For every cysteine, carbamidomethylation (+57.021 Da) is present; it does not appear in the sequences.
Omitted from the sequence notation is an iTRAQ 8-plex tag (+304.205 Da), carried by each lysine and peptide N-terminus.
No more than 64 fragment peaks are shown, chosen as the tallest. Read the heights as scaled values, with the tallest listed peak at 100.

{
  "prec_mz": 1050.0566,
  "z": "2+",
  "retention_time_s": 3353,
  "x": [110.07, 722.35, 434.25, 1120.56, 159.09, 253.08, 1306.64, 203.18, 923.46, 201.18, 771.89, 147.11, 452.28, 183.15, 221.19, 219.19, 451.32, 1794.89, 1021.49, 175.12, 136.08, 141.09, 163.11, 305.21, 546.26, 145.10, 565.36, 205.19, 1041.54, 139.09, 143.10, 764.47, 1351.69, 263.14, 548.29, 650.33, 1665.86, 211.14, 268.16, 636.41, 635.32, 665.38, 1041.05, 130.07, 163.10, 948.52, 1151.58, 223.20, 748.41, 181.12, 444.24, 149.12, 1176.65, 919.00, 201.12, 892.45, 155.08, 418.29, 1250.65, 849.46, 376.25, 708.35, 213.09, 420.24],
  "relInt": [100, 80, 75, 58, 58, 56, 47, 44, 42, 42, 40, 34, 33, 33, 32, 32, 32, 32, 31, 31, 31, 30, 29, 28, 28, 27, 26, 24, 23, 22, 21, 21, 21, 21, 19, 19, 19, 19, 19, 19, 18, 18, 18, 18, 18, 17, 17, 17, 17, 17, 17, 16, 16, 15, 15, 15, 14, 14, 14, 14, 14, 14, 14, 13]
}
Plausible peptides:
1. ENSLTVLDEEVFRPF: confident
Monoisotopic mass: 2098.0889 Da
Matched intensity: 22%
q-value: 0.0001
Peptide ends: one end was not made by the enzyme
Order not shown by the fragments: L7-D8, V11-R13, P14-F15
Fragment assignments: 263.14: y2+, 434.25: b1+, 548.29: b2+, 635.32: b3+, 665.38: y5+, 748.41: b4+, 849.46: b5+, 919.00: b13++, 923.46: y7+, 948.52: b6+, 1041.05: parent-H2O++, 1041.54: parent-NH3++, 1151.58: y9+, 1176.65: b8+, 1250.65: y10+, 1351.69: y11+, 1665.86: y14+

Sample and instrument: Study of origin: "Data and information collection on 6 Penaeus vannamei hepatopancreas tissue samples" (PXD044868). Taxon: Penaeus vannamei. Sample conditions: material: hepatopancreas; treatment: white spot syndrome virus infection; time: 12 h post infection. Cleaved with trypsin. Mass spectrometer used: Q Exactive HF.